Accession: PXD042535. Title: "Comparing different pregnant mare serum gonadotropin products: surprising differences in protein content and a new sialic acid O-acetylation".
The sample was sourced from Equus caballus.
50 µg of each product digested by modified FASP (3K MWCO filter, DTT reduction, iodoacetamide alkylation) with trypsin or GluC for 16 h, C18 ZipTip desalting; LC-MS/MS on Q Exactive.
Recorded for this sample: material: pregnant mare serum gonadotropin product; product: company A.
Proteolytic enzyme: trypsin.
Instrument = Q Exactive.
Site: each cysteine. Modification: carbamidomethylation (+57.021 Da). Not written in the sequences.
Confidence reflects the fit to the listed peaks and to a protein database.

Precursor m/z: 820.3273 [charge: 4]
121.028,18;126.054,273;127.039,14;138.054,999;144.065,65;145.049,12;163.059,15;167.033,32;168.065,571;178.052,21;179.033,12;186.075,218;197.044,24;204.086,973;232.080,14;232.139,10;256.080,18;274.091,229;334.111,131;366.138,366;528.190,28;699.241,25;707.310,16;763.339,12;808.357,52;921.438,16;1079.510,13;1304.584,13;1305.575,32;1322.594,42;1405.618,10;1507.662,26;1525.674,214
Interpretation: ENGTITTNEMGR plus an N-glycan near 1955 Da; its composition is open, taking the precursor as the M+1 isotope peak (0.90)
Fragment annotation: 138.054: HexNAc fragment; 144.065: HexNAc fragment; 168.065: HexNAc-2H2O; 186.075: HexNAc-H2O; 204.086: HexNAc; 232.139: y2; 274.091: NeuAc-H2O; 366.138: HexHexNAc; 528.190: Hex2HexNAc; 707.310: y6; 763.339: Y1++; 808.357: y7; 921.438: y8; 1079.510: y10; 1322.594: Y0; 1525.674: Y1